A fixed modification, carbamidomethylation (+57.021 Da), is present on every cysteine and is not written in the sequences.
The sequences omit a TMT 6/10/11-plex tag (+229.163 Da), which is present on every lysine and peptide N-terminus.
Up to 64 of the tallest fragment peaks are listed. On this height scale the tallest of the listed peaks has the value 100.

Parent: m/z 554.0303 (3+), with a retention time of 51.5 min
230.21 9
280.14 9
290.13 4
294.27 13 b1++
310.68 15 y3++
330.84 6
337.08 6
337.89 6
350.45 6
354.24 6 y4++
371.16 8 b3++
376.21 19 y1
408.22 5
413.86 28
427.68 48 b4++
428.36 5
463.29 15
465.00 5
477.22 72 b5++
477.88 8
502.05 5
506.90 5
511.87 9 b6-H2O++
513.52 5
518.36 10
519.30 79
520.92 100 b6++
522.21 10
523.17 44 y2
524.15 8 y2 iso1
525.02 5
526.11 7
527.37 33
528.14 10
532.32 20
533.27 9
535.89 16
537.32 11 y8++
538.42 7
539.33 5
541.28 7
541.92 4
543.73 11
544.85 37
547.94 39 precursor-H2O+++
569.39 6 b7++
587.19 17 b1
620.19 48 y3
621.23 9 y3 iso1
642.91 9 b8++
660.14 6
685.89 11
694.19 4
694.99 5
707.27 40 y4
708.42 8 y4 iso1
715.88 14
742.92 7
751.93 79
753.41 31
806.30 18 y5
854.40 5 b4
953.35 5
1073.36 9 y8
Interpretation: KPGIVSPFK [99%]
Formula: C71[13C]12H137N14[15N]3O17
Precursor mass error: -0.1 ppm
Intensity explained: 50%
Backbone bonds with an ion: 7 of 8
Source protein: Cerebral cavernous malformations protein 2 homolog (Ccm2, Q8K2Y9)
Residues the ladder does not order: P2-G3

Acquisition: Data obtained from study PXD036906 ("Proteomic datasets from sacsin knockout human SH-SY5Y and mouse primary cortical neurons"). The biological source of the sample is Mus musculus. The proteins had been digested by trypsin. These are CID spectra. MS2 resolution: low (0.5 m/z tolerance).